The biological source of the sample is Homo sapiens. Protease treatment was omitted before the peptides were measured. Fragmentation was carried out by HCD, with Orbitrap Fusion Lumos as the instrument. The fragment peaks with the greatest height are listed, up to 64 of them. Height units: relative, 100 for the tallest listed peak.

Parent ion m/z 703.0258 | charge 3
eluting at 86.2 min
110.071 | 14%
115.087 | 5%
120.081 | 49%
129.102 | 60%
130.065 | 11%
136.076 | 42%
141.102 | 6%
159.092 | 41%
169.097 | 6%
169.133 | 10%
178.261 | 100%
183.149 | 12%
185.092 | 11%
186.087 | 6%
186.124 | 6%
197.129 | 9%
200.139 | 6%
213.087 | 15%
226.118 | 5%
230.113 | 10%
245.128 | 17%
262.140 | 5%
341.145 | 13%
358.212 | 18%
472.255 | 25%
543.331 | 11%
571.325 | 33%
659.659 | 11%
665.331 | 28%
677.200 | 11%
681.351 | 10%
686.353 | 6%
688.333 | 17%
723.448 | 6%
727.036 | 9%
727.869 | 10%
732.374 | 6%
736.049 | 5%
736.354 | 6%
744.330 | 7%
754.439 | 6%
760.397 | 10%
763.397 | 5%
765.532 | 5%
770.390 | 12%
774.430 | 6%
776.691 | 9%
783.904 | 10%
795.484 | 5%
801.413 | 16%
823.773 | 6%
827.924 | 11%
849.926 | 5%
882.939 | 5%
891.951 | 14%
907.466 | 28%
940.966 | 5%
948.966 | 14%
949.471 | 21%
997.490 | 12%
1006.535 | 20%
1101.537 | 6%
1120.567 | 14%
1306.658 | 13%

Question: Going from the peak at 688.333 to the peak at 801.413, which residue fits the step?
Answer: The gap equals 113.080 and corresponds to leucine or isoleucine (L/I), which has a residue mass of 113.084.

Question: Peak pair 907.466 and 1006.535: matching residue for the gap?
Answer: With a residue mass of 99.068, valine (V) matches the gap of 99.069.

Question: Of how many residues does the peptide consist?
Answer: Number of residues: 17.

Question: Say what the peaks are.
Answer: imm F at 120.081 | imm W at 159.092 | y7 at 907.466 | y16(3+) at 665.331 | y15(2+) isotope at 949.471 | y8 at 1006.535 | b6 at 688.333 | b7 at 801.413 | y15(2+) at 948.966 | y9 at 1120.567 | int. PDQ at 341.145 | y10 at 1306.658 | a2 at 183.149 | y16(2+) at 997.490 | y12(2+) at 783.904 | y6 at 760.397 | b9 at 1101.537 | y14-NH3(2+) at 882.939 | y2 at 262.140

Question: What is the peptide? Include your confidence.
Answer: LPDQSFLWNVFQRVDKD
How sure: very strong, 99%